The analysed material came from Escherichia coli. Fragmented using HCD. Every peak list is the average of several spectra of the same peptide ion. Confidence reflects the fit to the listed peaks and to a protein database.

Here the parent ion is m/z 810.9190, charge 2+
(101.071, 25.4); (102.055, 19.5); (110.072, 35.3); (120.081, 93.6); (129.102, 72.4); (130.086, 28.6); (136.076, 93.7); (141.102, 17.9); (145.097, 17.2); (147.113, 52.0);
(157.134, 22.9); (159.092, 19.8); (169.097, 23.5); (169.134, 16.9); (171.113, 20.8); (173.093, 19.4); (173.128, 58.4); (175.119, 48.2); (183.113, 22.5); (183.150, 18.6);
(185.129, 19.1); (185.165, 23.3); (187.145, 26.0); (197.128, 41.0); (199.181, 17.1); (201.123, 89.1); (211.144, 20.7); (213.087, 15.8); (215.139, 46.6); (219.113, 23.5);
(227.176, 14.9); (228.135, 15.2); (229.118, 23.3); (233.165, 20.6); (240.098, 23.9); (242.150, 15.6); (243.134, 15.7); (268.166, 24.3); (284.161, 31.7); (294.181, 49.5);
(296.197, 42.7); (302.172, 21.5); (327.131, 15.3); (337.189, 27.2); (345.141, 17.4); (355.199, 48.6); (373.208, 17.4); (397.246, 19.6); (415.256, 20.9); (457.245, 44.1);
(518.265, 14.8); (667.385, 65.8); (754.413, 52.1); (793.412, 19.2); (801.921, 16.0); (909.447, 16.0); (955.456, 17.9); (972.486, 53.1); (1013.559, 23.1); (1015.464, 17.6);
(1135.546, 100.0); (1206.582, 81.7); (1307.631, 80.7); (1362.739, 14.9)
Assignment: LSITAYW(diox)SPLYFK
Certainty: 99%
Molecular formula: C80H113N15O21
Explained intensity: 67%
Organism: Escherichia coli
Identified fragments:
ion	m/z
y1	147.113
y2	294.181
y3	457.245
y5	667.385
y6	754.413
y7	972.486
y8	1135.546
y9	1206.582
y10	1307.631
b2	201.123
b4	415.256
y1-H2O	129.102
y1-NH3	130.086
y7-NH3	955.456
b2-H2O	183.113
b3-H2O	296.197
b4-H2O	397.246
a2	173.128
p-H2O^2	801.921
internal TA-CO	145.097
internal TA	173.093
internal PL-CO	183.150
internal IT-CO	187.145
internal IT-H2O	197.128
internal PL	211.144
internal IT	215.139
internal SIT-H2O	284.161
internal SIT	302.172
internal SITA	373.208
Imm-F	120.081
Imm-Y	136.076
Imm-W	159.092